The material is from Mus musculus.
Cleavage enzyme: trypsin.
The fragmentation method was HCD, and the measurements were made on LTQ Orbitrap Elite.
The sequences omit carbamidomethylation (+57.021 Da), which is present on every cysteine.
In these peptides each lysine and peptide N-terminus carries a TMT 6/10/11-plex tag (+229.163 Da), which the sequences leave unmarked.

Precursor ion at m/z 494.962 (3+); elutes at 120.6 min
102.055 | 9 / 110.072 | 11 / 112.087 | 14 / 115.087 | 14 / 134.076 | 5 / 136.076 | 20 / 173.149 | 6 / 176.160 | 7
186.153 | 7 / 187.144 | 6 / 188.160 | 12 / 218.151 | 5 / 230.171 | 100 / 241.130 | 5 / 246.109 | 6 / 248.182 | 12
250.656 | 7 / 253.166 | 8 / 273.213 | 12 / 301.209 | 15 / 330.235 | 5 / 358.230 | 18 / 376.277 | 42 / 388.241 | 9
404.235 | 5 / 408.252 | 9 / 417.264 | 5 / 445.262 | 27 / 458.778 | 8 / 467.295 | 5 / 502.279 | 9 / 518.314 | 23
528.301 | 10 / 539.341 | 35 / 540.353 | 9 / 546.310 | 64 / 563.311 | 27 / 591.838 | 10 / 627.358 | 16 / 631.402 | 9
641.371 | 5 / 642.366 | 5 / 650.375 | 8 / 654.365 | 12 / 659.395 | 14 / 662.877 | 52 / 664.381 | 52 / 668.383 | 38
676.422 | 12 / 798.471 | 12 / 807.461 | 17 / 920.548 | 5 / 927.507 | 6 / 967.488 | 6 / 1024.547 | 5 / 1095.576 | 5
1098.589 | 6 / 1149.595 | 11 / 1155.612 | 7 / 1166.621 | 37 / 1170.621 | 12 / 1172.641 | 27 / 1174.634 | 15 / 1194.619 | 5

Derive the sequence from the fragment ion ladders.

Charge 3+ and m/z 494.962 put the neutral mass of the precursor at 1481.864 Da.

y series from the C-terminal end, starting value H2O + H+ (19.018):
y1 376.277: +357.259 = K(+229.16)
y2 539.341: +163.064 = Y
y3 668.383: +129.042 = E
Delta mass, final y ion to intact peptide (MH+): 814.49 = a stretch that the mass alone does not identify

Stepping through the b ions from the N-terminus, beginning from a proton (1.007):
b1 301.209: +300.202 = A with the terminal +229.16
b2 388.241: +87.032 = S
b3 445.262: +57.021 = G
b4 546.310: +101.048 = T
b5 659.395: +113.085 = L/I

Between the cleavages of b 659.395 and y 668.383, by the precursor mass: 156.10 = R

This spectrum was matched to ASGTLREYK, which has a computed mass of 1481.861 Da. Note that the steps do not separate L from I.

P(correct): 99%
Matched peaks:
| m/z | ion |
|---|---|
| 102.055 | imm(E) |
| 112.087 | imm(R-NH3) |
| 136.076 | imm(Y) |
| 230.171 | intact tag |
| 246.109 | int SGT |
| 273.213 | a1 |
| 301.209 | b1 |
| 376.277 | y1 |
| 388.241 | b2 |
| 404.235 | y4-NH3++ |
| 408.252 | b6++ |
| 417.264 | a3 |
| 445.262 | b3 |
| 518.314 | a4 |
| 528.301 | b4-H2O |
| 539.341 | y2 |
| 546.310 | b4 |
| 591.838 | y8++ |
| 631.402 | a5 |
| 650.375 | y3-H2O |
| 659.395 | b5 |
| 668.383 | y3 |
| 798.471 | b6-NH3 |
| 807.461 | y4-NH3 |
| 920.548 | y5-NH3 |
| 927.507 | b7-NH3 |